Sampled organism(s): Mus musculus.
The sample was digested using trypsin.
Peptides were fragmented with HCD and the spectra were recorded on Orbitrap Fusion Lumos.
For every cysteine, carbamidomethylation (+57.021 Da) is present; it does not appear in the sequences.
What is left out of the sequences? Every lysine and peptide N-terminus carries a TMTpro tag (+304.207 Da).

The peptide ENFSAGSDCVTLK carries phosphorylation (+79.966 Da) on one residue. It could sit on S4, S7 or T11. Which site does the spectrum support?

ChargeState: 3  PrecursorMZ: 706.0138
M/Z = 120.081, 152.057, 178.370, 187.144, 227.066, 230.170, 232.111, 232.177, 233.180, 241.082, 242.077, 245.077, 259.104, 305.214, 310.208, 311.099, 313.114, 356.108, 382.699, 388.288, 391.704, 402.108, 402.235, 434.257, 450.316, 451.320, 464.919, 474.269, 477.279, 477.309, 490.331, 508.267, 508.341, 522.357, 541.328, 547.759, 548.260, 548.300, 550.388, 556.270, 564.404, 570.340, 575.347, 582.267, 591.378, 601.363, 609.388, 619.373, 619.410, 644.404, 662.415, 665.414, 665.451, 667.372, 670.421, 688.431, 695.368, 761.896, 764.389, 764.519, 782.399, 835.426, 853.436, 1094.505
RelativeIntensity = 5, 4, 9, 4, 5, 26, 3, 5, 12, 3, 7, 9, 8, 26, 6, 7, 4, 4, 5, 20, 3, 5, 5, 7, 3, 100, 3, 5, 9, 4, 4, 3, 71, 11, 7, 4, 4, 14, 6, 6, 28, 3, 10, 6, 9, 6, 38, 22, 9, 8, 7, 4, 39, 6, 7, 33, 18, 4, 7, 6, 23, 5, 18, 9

There is a fit between b4 at 782.399 and b5 at 853.436 and S7, and none between b4 at 782.399 and b5 at 853.436 and S4. y3 at 665.451 and y4 at 764.519: consistent with S7, not with T11. The position is S7, as in ENFSAGS[Phospho]DCVTLK.

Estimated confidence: confident
Assigned peaks: 120.08 immonium F | 305.21 whole tag | 434.26 b1 | 451.32 y1 | 548.30 b2 | 564.40 y2 | 665.45 y3 | 667.37 a3 | 695.37 b3 | 764.39 b4-H2O | 764.52 y4 | 782.40 b4 | 835.43 b5-H2O | 853.44 b5 | 1094.51 b8-H3PO4